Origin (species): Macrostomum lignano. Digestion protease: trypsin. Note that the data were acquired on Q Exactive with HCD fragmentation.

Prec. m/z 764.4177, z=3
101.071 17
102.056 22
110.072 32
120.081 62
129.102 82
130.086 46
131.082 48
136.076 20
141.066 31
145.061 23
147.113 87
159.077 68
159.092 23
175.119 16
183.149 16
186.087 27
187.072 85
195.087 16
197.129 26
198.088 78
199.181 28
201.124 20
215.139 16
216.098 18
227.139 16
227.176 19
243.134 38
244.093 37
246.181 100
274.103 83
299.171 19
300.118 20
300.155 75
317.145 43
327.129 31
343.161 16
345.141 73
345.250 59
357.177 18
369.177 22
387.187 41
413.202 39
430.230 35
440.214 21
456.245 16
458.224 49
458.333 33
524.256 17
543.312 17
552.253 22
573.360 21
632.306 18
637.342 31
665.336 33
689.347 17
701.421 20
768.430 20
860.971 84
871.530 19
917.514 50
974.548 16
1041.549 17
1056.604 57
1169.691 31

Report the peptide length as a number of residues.
It has 23 residues.

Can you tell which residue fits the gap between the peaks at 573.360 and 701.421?
Spacing 128.061 -> glutamine (Q), residue mass 128.059.

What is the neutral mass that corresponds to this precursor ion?
2290.231 Da, found by subtracting 1.00728 from the m/z and multiplying the difference by 3.

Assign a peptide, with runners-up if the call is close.
ASGELLGQTAGHLGQAVQDIVVK - confident

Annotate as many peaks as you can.
immonium Q at 101.071 | immonium E at 102.056 | immonium H at 110.072 | y1-H2O at 129.102 | y1-NH3 at 130.086 | a2 at 131.082 | b2-H2O at 141.066 | int. SG at 145.061 | y1 at 147.113 | b2 at 159.077 | int. GQ at 186.087 | int. GE at 187.072 | int. GH at 195.087 | b3-H2O at 198.088 | int. LL-CO at 199.181 | int. EL-CO at 215.139 | b3 at 216.098 | int. LL at 227.176 | int. EL at 243.134 | int. QD at 244.093 | y2 at 246.181 | int. SGE at 274.103 | int. LGQ at 299.171 | int. GEL at 300.155 | a4 at 317.145 | b4-H2O at 327.129 | int. VQD at 343.161 | b4 at 345.141 | y3 at 345.250 | int. QDI at 357.177 | int. SGEL at 387.187 | a5 at 430.230 | b5-H2O at 440.214 | int. VQDI at 456.245 | b5 at 458.224 | y4 at 458.333 | y5 at 573.360 | y6 at 701.421 | y15++ at 768.430 | y17++ at 860.971 | y8 at 871.530 | y18++ at 917.514 | y10 at 1056.604 | y11 at 1169.691

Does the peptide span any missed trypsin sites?
None present.